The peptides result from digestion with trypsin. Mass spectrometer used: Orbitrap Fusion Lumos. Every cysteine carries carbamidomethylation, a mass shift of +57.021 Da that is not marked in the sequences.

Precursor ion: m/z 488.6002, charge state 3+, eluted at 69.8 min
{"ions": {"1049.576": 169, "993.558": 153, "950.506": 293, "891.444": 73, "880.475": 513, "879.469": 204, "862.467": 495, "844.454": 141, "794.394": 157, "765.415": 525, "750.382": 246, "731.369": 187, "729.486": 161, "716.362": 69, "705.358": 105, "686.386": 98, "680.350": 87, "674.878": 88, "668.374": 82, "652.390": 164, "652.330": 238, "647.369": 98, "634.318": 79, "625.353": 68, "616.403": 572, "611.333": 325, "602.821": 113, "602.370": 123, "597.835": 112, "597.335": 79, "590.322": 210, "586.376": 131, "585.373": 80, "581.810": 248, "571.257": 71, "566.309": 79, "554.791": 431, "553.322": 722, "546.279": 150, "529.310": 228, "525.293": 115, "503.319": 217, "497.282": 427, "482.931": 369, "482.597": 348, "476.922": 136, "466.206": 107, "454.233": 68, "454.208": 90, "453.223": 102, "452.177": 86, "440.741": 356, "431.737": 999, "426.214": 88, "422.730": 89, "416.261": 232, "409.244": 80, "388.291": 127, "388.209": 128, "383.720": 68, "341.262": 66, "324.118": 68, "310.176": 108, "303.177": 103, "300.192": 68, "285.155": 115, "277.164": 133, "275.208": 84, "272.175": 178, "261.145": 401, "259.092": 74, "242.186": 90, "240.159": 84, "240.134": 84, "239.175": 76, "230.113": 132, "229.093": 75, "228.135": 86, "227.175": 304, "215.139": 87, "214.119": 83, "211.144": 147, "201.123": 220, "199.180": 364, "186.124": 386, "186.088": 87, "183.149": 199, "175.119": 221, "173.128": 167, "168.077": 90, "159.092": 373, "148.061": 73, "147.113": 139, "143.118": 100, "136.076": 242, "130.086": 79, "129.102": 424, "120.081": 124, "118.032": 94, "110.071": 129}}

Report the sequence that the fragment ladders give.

With m/z 488.6002 and charge 3+, the precursor has a neutral mass of 1462.779 Da.

y ions read from the C-terminal end; the starting point is water plus a proton (19.018):
y1 175.119: +156.101 = R
y2 303.177: +128.058 = Q
y3 416.261: +113.084 = L/I
y4 553.322: +137.061 = H
y5 652.390: +99.068 = V
y7 880.475: +228.085 = possibly M + P, or N + N
y8 993.558: +113.083 = L/I
Delta mass, final y ion to intact peptide (MH+): 470.23 = a gap of unknown composition

b-ion ladder, read starting at the N-terminus, from a single proton (1.007):
b2 186.088: +185.081 = possibly A + N, or G + Q
b3 285.155: +99.067 = V

The complement of y 993.558 lies 186.08 from b 285.155: W

Combined: [185.081 Da]VWL[228.085 Da]VHLQR. These steps give only the mass of each gap. L stands for leucine or isoleucine, which have the same mass.

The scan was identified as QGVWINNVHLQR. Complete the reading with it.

Gap 185.081 -> QG (185.080)
Gap 228.085 -> NN (228.086)
The whole peptide comes to 1462.779 Da, against 1462.779 measured.

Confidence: 99%
Annotated peaks: {"y(1)": 175.119, "y(2)": 303.177, "y(3)": 416.261, "y(4)": 553.322, "y(4)²⁺": 277.164, "y(5)": 652.390, "y(6)²⁺": 383.720, "y(7)": 880.475, "y(7)²⁺": 440.741, "y(8)": 993.558, "y(8)²⁺": 497.282, "y(9)²⁺": 590.322, "y(11)²⁺": 668.374, "b(2)": 186.088, "b(3)": 285.155, "y(9)-NH3²⁺": 581.810, "b(2)-H2O": 168.077, "b(4)-H2O": 453.223, "b(4)-NH3": 454.208, "b(5)-H2O": 566.309, "b(6)-H2O": 680.350, "b(7)-H2O": 794.394, "p-H2O³⁺": 482.597, "imm. H": 110.071, "imm. W": 159.092, "p-H2O³⁺ M+1": 482.931}